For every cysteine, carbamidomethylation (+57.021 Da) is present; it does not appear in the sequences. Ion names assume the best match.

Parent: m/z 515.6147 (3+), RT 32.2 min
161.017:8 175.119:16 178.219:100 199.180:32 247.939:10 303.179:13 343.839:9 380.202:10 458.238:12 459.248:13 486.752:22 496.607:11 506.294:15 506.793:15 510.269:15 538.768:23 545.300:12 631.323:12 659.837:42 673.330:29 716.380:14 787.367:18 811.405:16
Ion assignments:
175.119: y1
303.179: y2
545.300: y4
811.405: y6
538.768: y8²⁺
659.837: y9²⁺
716.380: y10²⁺
199.180: a2
Call: LIK[+114.0429]HQHELEQR
Match probability: 0.99
Modified residues: a diglycine remnant of ubiquitin on K3; Share of listed intensity explained: 36%; Bond coverage: 7 of 10; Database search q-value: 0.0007; Source protein: Coiled-coil domain-containing protein 186 (CCDC186, Q7Z3E2); Position in protein: 884-894

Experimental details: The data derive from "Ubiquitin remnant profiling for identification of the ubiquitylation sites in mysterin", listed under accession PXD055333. Sample from Homo sapiens. Peptides were produced with trypsin as the protease. The instrument was Orbitrap Fusion Lumos, and the fragmentation method was HCD.